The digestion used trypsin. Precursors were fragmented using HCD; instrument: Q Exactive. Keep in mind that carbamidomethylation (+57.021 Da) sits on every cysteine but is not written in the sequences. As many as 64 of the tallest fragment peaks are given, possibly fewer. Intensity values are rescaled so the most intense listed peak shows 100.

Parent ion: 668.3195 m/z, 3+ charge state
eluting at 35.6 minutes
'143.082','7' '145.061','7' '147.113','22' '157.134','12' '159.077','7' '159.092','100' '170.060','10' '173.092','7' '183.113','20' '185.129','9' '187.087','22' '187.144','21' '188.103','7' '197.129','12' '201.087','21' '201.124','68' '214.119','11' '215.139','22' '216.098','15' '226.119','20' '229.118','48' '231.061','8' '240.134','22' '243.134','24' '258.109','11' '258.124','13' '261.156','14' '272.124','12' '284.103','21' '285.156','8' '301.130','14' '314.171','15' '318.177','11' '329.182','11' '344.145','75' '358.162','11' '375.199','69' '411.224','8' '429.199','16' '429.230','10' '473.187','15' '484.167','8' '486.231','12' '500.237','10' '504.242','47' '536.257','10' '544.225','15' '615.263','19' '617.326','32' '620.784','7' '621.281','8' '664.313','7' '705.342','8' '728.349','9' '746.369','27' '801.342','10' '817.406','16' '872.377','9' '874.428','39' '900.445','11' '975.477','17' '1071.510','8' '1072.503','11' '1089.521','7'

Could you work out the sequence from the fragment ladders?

Given a precursor m/z of 668.3195 and a charge of 3+, the neutral mass equals 2001.937 Da.

Reading the y ions from the C-terminus, with water plus a proton (19.018) as the start:
y1 147.113: +128.095 = K
y2 261.156: +114.043 = N
y3 318.177: +57.021 = G
y4 375.199: +57.022 = G
y5 504.242: +129.043 = E
y6 617.326: +113.084 = L/I
y7 746.369: +129.043 = E
y8 817.406: +71.037 = A
y9 874.428: +57.022 = G
y10 975.477: +101.049 = T
y11 1089.521: +114.044 = N
Spacing between the final y ion and MH+: 913.42 = a gap, not read here

b series, read from the N-terminus, starting from a proton (1.007):
b2 229.118: +228.111 = a gap (could be D + L/I, or E + V, or M + P, in either order)
b3 344.145: +115.027 = D
b? 728.349: +384.204 = a gap, not read here

Between the cleavages of b 728.349 and y 1089.521, by the precursor mass: 186.08 = W

Putting the steps together: (228.111 Da)D(384.204 Da)WNTGAELEGGNK. This is not a full sequence. L = Leu or Ile.

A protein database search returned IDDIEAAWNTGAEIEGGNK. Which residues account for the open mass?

228.111: ID, 228.111 by calculation
384.204: IEAA, 384.201 by calculation
Peptide mass: 2001.928 Da (calculated).

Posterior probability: 99%
Fragment assignments: 147.113 -> y1, 261.156 -> y2, 318.177 -> y3, 375.199 -> y4, 188.103 -> y4²⁺, 504.242 -> y5, 617.326 -> y6, 746.369 -> y7, 817.406 -> y8, 874.428 -> y9, 975.477 -> y10, 1089.521 -> y11, 229.118 -> b2, 344.145 -> b3, 728.349 -> b7, 486.231 -> y5-H2O, 429.199 -> y9-NH3²⁺, 1071.510 -> y11-H2O, 536.257 -> y11-H2O²⁺, 201.124 -> a2, 143.082 -> internal-AA, 159.077 -> internal-TG, 173.092 -> internal-EA-CO, 201.087 -> internal-EA, 215.139 -> internal-IE-CO, 216.098 -> internal-NT, 231.061 -> internal-DD, 243.134 -> internal-IE, 258.109 -> internal-GAE, 258.124 -> internal-AW, 272.124 -> internal-EAA, 301.130 -> internal-WN, 314.171 -> internal-IEA, 358.162 -> internal-DIE, 473.187 -> internal-DDIE, 159.092 -> immonium W